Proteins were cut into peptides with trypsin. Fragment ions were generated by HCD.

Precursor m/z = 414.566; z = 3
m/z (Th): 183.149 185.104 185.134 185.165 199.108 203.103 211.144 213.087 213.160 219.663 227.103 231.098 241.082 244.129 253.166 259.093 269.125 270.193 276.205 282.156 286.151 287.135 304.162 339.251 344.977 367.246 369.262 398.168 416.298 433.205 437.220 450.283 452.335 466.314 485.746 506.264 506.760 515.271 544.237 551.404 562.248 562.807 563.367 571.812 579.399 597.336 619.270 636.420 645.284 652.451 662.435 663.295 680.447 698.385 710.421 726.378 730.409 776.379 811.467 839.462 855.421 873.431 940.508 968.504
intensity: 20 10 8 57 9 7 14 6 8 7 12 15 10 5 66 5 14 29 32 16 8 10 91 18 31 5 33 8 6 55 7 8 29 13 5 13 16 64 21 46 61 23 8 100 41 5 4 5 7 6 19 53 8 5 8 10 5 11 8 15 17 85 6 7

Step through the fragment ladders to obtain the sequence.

At charge 3+, a precursor m/z of 414.566 gives a neutral mass of 1240.676 Da.

y fragments, read from the C-terminus, starting with one water and one proton (19.018):
y2 304.162: +285.144 = possibly E + R, or V + W
y3 433.205: +129.043 = E
y4 562.248: +129.043 = E
y5 663.295: +101.047 = T
y6 776.379: +113.084 = L/I
y7 873.431: +97.052 = P
The whole peptide (MH+) lies 368.25 above the last y ion, matching a gap, left open

The b-ion series, read from the N-terminus, with a start of 1.007 (one proton):
b2 213.160: +212.153 = possibly L/I + V
b3 369.262: +156.102 = R
b4 466.314: +97.052 = P
b5 579.399: +113.085 = L/I
b6 680.447: +101.048 = T

That gives <gap 212.153>RPLTEE<gap 285.144>; these steps do not settle the rest. Each L may be isoleucine.

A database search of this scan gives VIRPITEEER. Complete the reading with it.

212.153 = VI (calculated 212.152)
285.144 = ER (calculated 285.144)
Its calculated mass is 1240.678 Da, and the precursor gives 1240.676.

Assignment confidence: 0.99
Fragment annotation:
mz,ion
304.162,y2 +ER
433.205,y3 +E
562.248,y4 +E
663.295,y5 +T
776.379,y6 +I
873.431,y7 +P
437.220,y7++
515.271,y8++ +R
571.812,y9++ +I
213.160,b2 +VI
369.262,b3 +R
185.134,b3++
466.314,b4 +P
579.399,b5 +I
680.447,b6 +T
286.151,y2-H2O
287.135,y2-NH3
544.237,y4-H2O
645.284,y5-H2O
855.421,y7-H2O
506.264,y8-H2O++
506.760,y8-NH3++
562.807,y9-H2O++
662.435,b6-H2O
185.165,a2
551.404,a5
652.451,a6
183.149,internal-PI-CO
203.103,internal-TE-CO
211.144,internal-PI
213.087,internal-TE-H2O
231.098,internal-TE
241.082,internal-EE-H2O
259.093,internal-EE
270.193,internal-IR
367.246,internal-IRP